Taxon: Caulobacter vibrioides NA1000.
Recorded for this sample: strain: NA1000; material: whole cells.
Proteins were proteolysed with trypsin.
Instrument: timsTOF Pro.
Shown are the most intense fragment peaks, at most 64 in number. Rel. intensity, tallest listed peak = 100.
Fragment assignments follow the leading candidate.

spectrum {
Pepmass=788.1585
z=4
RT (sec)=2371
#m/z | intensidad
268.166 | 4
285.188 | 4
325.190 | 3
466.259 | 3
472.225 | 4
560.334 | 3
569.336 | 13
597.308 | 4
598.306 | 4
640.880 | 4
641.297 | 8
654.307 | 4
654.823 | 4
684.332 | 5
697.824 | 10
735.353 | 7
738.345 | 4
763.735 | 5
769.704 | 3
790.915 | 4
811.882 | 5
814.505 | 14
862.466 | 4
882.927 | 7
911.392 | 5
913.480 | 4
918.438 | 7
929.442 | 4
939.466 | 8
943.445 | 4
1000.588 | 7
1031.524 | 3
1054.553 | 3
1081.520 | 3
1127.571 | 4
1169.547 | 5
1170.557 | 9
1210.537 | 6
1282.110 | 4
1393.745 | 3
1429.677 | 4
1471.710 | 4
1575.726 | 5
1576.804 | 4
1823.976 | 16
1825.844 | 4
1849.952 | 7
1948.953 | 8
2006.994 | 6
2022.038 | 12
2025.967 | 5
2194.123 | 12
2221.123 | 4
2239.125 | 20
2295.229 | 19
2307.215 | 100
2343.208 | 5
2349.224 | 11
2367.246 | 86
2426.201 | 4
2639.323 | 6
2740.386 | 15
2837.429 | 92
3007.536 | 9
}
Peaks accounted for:
| m/z | ion |
|---|---|
| 735.353 | y6 |
| 943.445 | y8 +AH |
| 472.225 | y8++ |
| 2239.125 | y20 |
| 2639.323 | y24 |
| 2740.386 | y25 +T |
| 2837.429 | y26 +P |
| 3007.536 | y28 +GL |
| 862.466 | b17++ |
| 2221.123 | y20-H2O |
| 1429.677 | b28-NH3++ |
| 268.166 | internal GLP |
Top candidate: AAGLPTTLADVRPEPFSADALIAHC[Carbamidomethyl]GQDKK (very likely)
Chemical formula: C137H221N39O44S
Theoretical neutral mass: 3148.5975 Da
Backbone bonds with an ion: 8 of 29